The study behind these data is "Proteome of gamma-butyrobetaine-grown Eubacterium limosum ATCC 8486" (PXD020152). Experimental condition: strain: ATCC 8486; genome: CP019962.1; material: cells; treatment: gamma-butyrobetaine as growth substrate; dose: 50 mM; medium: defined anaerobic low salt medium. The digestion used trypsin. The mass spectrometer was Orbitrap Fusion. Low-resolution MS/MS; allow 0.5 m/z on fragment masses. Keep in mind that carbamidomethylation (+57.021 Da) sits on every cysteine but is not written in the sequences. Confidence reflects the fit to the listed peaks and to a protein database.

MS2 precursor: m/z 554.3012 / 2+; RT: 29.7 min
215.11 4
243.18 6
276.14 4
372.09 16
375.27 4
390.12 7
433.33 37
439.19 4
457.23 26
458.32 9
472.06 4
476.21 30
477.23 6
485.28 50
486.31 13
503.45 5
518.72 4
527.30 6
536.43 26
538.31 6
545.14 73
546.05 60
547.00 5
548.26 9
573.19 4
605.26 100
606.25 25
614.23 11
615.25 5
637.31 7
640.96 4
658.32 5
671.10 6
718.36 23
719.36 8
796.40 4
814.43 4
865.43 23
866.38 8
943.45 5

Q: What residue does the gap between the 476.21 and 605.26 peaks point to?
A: Taking the difference yields 129.05, in agreement with glutamate (E), residue mass 129.04.

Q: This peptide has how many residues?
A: The peptide has 9 residues.

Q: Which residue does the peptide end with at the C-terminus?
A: It is lysine (K).

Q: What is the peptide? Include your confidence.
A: ELFIETVEK [99%]

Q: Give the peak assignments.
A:
y5: 605.26
prec-H2O++: 545.14
b4-H2O: 485.28
y7++: 433.33
y4: 476.21
y5 13C: 606.25
y7: 865.43
y6: 718.36
b3-H2O: 372.09
b4-H2O 13C: 486.31
b5-H2O: 614.23
y6 13C: 719.36
y7 13C: 866.38
b3: 390.12
y4 13C: 477.23
b2: 243.18
b8-H2O: 943.45
b5-H2O 13C: 615.25
y2: 276.14
b7-H2O: 814.43
a2: 215.11
y3: 375.27

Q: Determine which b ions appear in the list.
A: b2 and b3.

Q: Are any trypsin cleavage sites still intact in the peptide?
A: Count: 0.

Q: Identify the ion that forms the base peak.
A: For m/z 605.26, the assignment is y5: the last 5 residues (ETVEK), charge 1+.